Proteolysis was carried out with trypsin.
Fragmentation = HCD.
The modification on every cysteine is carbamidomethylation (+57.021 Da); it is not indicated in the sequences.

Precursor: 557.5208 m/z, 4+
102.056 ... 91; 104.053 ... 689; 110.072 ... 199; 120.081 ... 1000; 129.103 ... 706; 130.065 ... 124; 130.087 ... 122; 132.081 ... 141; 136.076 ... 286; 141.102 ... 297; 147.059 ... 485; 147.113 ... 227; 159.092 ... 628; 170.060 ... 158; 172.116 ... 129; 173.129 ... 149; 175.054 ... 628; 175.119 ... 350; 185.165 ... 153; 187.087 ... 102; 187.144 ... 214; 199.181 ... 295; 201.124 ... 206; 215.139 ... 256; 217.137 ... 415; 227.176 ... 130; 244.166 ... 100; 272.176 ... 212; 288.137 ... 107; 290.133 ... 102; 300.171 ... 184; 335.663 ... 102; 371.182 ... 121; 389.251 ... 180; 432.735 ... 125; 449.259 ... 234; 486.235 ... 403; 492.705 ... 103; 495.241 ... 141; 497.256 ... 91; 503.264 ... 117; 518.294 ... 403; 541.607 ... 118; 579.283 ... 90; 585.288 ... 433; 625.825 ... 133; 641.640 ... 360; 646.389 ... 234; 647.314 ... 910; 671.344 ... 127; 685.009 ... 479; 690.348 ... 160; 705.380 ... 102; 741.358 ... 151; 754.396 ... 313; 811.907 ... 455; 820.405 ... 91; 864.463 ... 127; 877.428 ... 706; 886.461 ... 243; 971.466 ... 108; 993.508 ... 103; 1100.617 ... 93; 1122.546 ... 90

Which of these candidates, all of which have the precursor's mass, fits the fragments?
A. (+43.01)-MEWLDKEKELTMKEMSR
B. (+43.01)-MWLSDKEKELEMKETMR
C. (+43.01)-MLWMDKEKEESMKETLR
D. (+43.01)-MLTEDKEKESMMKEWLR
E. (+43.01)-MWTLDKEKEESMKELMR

C. The matched b and y ions number 3 for A, 5 for B, 21 for C, 7 for D and 3 for E.

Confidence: near certain, 99%
Peak assignments: 102.056 Imm-E, 104.053 Imm-M, 147.059 a1+, 159.092 Imm-W, 175.054 b1+, 175.119 y1+, 187.144 internal TL-CO, 215.139 internal TL, 272.176 internal LW-CO, 288.137 b2+, 300.171 internal LW, 389.251 y3+, 432.735 y7++, 497.256 y8++, 503.264 y12+++, 518.294 y4+, 541.607 y13+++, 585.288 y14+++, 625.825 y10++, 646.389 y5+, 647.314 y15+++, 685.009 y16+++, 690.348 y11++, 754.396 y12++, 811.907 y13++, 864.463 y7+, 877.428 y14++, 993.508 y8+, 1122.546 y9+